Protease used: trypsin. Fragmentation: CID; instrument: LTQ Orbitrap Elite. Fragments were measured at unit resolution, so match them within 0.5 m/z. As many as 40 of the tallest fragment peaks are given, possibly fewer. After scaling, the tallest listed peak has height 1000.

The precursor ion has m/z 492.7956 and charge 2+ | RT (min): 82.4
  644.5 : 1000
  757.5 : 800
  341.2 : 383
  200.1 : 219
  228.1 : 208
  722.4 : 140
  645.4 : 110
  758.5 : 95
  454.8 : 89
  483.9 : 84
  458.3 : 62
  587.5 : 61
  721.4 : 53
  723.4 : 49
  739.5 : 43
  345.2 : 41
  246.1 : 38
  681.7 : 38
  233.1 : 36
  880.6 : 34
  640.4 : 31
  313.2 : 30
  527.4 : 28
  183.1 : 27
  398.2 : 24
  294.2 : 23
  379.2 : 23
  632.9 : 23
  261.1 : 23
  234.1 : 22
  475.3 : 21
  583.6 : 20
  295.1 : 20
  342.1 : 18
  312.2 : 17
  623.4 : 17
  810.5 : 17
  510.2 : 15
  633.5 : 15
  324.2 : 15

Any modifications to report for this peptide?
Negative.

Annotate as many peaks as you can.
| m/z | ion |
|---|---|
| 246.1 | y2 +AR |
| 345.2 | y3 +V |
| 458.3 | y4 +I |
| 587.5 | y5 +E |
| 294.2 | y5(2+) |
| 644.5 | y6 +G |
| 757.5 | y7 +I |
| 379.2 | y7(2+) |
| 228.1 | b2 +NL |
| 341.2 | b3 +I |
| 398.2 | b4 +G |
| 527.4 | b5 +E |
| 640.4 | b6 +I |
| 810.5 | b8 +VA |
| 324.2 | b3-NH3 |
| 721.4 | b7-H2O |
| 722.4 | b7-NH3 |
| 200.1 | a2 |
| 313.2 | a3 |
| 483.9 | prec-H2O(2+) |
| 645.4 | y6 13C |
| 723.4 | b7-NH3 13C |
| 758.5 | y7 13C |

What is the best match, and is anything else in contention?
NLIGEIVAR
Assignment confidence: high

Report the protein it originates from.
Nucleoside diphosphate kinase (ndk, A0A7V9Z6Q1), residues 16 to 24.

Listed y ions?
y2, y3, y4, y5, y6 and y7.

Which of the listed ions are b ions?
b2, b3, b4, b5, b6 and b8.